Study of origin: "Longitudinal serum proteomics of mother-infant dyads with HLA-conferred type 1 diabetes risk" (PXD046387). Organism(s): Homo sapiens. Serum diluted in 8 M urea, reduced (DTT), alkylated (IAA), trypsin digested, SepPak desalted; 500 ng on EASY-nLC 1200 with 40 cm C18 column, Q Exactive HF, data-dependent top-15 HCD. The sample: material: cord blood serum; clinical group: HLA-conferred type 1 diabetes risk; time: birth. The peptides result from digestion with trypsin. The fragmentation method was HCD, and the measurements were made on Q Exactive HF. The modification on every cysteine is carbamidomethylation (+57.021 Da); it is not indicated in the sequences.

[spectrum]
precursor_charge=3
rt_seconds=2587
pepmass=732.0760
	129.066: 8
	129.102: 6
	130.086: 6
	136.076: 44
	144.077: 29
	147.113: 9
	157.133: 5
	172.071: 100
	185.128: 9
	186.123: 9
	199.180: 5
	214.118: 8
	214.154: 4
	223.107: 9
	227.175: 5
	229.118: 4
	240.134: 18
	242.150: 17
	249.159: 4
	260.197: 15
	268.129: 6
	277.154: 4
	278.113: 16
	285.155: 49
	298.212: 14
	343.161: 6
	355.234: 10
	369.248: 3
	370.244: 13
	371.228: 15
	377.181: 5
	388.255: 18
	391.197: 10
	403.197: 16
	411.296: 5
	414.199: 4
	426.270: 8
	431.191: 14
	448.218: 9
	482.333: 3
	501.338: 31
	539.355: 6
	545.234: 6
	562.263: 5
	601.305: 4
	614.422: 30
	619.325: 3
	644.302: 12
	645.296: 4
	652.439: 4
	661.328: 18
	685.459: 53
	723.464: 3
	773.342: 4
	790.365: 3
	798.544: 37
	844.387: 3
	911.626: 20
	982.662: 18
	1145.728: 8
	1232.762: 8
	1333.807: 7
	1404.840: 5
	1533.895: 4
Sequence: [Carbamyl]-QLYNVEATSYALLALLQLK
Certainty: 75%
Lower-ranked matches: none in contention
Observed mass: 2193.206 Da
Peaks accounted for: 129.102 y1-H2O, 130.086 y1-NH3, 136.076 immonium Y, 144.077 a1, 147.113 y1, 157.133 internal-AL-CO, 172.071 b1, 185.128 internal-AL, 186.123 internal-NV-CO, 199.180 internal-LL-CO, 214.118 internal-NV, 214.154 internal-LQ-CO, 227.175 internal-LL, 229.118 internal-VE, 242.150 internal-LQ, 249.159 internal-LY-CO, 260.197 y2, 268.129 b2-NH3, 277.154 internal-LY, 278.113 internal-YN, 285.155 b2, 298.212 internal-ALL, 343.161 internal-NVE, 355.234 internal-LLQ, 369.248 internal-ALLA, 370.244 y3-H2O, 371.228 y3-NH3, 377.181 internal-YNV, 388.255 y3, 391.197 internal-LYN, 411.296 internal-LLAL, 414.199 internal-NVEA, 426.270 internal-ALLQ, 431.191 b3-NH3, 448.218 b3, 501.338 y4, 545.234 b4-NH3, 562.263 b4, 614.422 y5, 644.302 b5-NH3, 661.328 b5, 685.459 y6, 773.342 b6-NH3, 790.365 b6, 798.544 y7, 844.387 b7-NH3, 911.626 y8, 982.662 y9, 1145.728 y10, 1232.762 y11, 1333.807 y12, 1404.840 y13, 1533.895 y14